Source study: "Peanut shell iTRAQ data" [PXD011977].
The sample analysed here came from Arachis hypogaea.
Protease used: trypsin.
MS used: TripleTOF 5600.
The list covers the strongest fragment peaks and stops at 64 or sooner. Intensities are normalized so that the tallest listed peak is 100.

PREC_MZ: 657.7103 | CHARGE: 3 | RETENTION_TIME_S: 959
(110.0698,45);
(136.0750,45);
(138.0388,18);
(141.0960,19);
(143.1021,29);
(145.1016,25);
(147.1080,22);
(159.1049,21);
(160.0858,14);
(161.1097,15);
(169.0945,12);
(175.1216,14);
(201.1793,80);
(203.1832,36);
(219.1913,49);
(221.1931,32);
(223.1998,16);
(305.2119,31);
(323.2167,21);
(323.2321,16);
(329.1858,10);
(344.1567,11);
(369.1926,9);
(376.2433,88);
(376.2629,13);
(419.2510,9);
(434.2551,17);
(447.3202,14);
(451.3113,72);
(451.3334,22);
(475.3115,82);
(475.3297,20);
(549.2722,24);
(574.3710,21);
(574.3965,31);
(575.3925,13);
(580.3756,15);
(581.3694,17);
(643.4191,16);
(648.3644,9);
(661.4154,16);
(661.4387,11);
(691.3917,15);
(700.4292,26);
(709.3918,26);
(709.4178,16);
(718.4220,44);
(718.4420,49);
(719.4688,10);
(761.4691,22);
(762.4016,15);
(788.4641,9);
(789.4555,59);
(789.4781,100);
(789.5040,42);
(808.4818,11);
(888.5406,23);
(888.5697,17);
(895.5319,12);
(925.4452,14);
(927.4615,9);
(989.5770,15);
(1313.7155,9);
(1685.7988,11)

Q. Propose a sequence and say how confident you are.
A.
1. (+304.21)-AVVSGAVTSSVEEK(+304.21) (firm, 99%)

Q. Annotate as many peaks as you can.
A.
305.2119  whole tag
376.2433  b1
447.3202  a2
451.3113  y1
475.3115  b2
574.3965  b3
643.4191  b4-H2O
661.4154  b4
691.3917  y3-H2O
700.4292  b5-H2O
709.3918  y3
718.4420  b5
789.4781  b6
808.4818  y4
888.5406  b7
989.5770  b8

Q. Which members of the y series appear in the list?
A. y1, y3 and y4.

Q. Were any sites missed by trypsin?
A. The peptide contains none.

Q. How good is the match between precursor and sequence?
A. Theoretical m/z 657.7121; mass error -2.8 ppm.

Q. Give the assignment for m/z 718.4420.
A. At m/z 718.4420: b5, corresponding to the first 5 residues (AVVSG), charge 1+.